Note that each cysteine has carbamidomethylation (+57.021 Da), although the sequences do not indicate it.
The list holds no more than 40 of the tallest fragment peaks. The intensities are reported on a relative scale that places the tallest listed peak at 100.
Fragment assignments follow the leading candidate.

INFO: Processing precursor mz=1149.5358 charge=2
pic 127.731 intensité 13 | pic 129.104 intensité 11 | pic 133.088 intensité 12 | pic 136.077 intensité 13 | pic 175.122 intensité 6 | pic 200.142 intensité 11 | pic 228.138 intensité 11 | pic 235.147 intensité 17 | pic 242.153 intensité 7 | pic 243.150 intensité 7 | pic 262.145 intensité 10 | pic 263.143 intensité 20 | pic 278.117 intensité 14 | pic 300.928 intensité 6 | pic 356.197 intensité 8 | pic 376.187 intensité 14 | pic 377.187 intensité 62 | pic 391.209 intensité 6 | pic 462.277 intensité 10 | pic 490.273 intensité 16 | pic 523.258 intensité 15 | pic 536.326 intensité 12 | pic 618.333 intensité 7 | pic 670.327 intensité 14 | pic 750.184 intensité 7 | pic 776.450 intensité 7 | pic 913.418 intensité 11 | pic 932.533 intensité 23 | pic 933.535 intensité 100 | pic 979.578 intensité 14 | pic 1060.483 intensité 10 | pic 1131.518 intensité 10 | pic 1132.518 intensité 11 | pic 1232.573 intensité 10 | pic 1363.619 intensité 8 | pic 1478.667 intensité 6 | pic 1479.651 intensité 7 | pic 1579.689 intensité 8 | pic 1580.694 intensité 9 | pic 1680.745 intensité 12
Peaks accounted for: 262.145 [y2+], 376.187 [y3+], 523.258 [y4+], 670.327 [y5+], 913.418 [y7+], 1060.483 [y8+], 1131.518 [y9+], 1232.573 [y10+], 1363.619 [y11+], 1579.689 [y13+], 1680.745 [y14+], 263.143 [b2+], 377.187 [b3+], 490.273 [b4+], 618.333 [b5+], 235.147 [a2+], 462.277 [a4+], 200.142 [internal-NL-CO], 228.138 [internal-NL], 242.153 [internal-LQ], 243.150 [internal-NK], 278.117 [internal-YN], 356.197 [internal-NLQ], 136.077 [imm Y], 1132.518 [y9+ isotope], 1580.694 [y13+ isotope]
ID: VYNLQTTDMTAFNEFFNKD (prob. 99%)
Modifications: none; Formula: C103H148N24O34S; Calculated mass: 2297.0310 Da; Mass error: +11.3 ppm; Bond coverage: 14 of 18; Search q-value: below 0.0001; Protein match: Histidine--tRNA ligase (hisS, A0AAW8RCM8); Taxon: Carnobacterium divergens; Residues whose order the peaks leave open: V1-Y2, T7-D8, N13-E14, K18-D19

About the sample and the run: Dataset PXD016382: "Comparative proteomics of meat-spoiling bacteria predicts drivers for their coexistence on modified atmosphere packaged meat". Conditions of this sample: material: bacterial cells; medium: meat simulation medium; time: exponential growth phase. The proteins were cleaved with trypsin. Fragmentation: HCD; instrument: Q Exactive HF-X.